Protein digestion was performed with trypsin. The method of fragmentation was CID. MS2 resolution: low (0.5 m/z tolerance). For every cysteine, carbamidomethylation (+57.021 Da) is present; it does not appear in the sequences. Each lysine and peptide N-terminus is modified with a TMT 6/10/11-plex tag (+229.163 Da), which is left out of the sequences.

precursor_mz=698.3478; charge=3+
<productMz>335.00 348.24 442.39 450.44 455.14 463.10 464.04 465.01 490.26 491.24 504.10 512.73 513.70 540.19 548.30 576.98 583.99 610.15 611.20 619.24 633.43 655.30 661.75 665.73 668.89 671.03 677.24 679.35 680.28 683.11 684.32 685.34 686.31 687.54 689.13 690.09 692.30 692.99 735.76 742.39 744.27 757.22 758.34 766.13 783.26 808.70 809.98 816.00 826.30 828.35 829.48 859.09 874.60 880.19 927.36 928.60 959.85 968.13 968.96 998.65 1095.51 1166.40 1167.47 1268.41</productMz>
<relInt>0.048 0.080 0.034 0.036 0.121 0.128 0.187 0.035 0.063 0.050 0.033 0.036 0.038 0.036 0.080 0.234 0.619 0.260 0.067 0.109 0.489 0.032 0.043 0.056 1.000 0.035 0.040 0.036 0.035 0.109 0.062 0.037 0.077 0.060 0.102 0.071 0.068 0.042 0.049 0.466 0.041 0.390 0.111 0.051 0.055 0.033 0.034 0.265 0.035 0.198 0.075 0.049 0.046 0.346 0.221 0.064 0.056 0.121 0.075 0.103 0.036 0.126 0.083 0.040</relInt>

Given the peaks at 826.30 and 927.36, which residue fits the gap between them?
Gap 101.06: threonine (T), residue mass 101.05.

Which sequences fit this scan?
HQEAMTPAGLAFFQCR
Match confidence: firm, 99%

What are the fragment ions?
  668.89 b11^2
  583.99 y10^2
  633.43 b10^2
  742.39 b12^2
  757.22 y5
  880.19 b14^2
  816.00 b13^2
  610.15 y4
  576.98 b9^2
  927.36 b6
  828.35 y6
  464.04 b6^2
  463.10 y3
  1166.40 y10
  455.14 b6-H2O^2
  758.34 y5+i
  1167.47 y10+i
  348.24 b4^2
  548.30 b8^2
  829.48 y6+i
  611.20 y4+i
  959.85 b15^2
  335.00 y2
  677.24 b4-H2O
  512.73 b7^2
  1095.51 b8
  826.30 b5